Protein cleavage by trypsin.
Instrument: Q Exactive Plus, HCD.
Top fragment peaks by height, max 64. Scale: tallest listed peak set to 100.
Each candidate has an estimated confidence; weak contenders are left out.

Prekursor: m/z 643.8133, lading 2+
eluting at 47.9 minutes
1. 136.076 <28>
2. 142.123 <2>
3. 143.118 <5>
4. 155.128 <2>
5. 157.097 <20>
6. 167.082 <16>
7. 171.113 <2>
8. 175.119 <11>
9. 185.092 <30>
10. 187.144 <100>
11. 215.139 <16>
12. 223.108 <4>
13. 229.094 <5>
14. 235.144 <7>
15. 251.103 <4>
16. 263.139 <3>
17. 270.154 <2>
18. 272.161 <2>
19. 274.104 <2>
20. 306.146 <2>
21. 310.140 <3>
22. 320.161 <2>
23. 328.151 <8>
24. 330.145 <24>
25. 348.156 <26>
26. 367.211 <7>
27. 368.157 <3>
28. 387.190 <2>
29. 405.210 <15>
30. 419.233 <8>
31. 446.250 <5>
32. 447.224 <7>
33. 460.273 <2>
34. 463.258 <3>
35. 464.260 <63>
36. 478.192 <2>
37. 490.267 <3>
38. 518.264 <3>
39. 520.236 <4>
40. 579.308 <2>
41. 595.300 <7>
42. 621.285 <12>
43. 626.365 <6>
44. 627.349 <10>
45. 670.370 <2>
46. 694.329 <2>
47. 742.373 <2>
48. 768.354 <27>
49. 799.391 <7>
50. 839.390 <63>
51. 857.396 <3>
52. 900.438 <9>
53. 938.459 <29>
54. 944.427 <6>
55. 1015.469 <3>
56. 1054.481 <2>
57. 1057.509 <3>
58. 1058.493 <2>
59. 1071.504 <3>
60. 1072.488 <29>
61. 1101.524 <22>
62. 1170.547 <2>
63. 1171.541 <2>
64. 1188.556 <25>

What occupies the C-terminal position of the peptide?
K, that is, lysine.

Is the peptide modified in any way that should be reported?
Yes, this peptide has a heavy SILAC label on K12.

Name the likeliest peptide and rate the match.
* TLGDTGFMPPDK(+8.01): 99%

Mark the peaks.
155.128  y1
187.144  a2
215.139  b2
270.154  y2
272.161  b3
274.104  internal-GDT
306.146  internal-TGF
310.140  internal-PPD
367.211  y3
387.190  b4
446.250  y4-H2O
464.260  y4
595.300  y5
742.373  y6
799.391  y7
900.438  y8
1015.469  y9
1054.481  y10-H2O
1072.488  y10

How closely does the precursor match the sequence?
Referenced to the computed m/z of 643.8125, the error is +1.3 ppm.